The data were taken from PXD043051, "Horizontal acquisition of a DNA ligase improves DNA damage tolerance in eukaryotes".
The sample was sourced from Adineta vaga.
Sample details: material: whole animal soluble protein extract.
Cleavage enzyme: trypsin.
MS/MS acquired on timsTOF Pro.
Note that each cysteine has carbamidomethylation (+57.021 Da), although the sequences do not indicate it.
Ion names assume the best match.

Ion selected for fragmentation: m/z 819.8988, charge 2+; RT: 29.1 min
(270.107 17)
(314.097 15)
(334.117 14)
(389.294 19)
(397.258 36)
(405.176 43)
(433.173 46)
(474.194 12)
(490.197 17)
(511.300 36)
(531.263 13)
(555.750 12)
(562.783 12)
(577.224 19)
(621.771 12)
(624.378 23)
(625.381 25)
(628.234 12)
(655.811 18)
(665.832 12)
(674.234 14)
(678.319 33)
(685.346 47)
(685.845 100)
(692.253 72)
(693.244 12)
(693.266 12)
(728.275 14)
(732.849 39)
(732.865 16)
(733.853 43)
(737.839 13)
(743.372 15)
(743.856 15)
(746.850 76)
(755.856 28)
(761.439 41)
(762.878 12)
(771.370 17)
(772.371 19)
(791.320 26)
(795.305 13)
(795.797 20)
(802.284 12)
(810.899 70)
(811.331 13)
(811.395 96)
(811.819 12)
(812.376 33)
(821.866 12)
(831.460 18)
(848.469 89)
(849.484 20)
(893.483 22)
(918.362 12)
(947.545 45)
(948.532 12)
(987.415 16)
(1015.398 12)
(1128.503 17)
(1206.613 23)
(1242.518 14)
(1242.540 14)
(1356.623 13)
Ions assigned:
397.258 → y3 +LHK
511.300 → y4 +N
624.378 → y5 +L
761.439 → y6 +H
848.469 → y7 +S
947.545 → y8 +V
1206.613 → y11 +GSD
685.346 → y12^2+ +Y
771.370 → y14^2+ +GD
270.107 → b3 +PGD
433.173 → b4 +Y
490.197 → b5 +G
577.224 → b6 +S
692.253 → b7 +D
791.320 → b8 +V
1015.398 → b10 +SH
1128.503 → b11 +L
1242.540 → b12 +N
621.771 → b12^2+
678.319 → b13^2+ +L
746.850 → b14^2+ +H
831.460 → y7-NH3
733.853 → y13-H2O^2+
674.234 → b7-H2O
555.750 → b11-H2O^2+
737.839 → b14-H2O^2+
405.176 → a4
987.415 → a10
810.899 → parent-H2O^2+
811.395 → parent-NH3^2+
Assignment: PGDYGSDVSHLNLHK, probability 99%
Formula: C71H107N21O24 | Monoisotopic mass: 1637.7798 Da | Precursor error: +2.0 ppm | Matched intensity: 62% | Bond coverage: 13 of 14 | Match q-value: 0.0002 | Precursor neutral mass: 1637.783 Da | Stretches of unproven order: G2-D3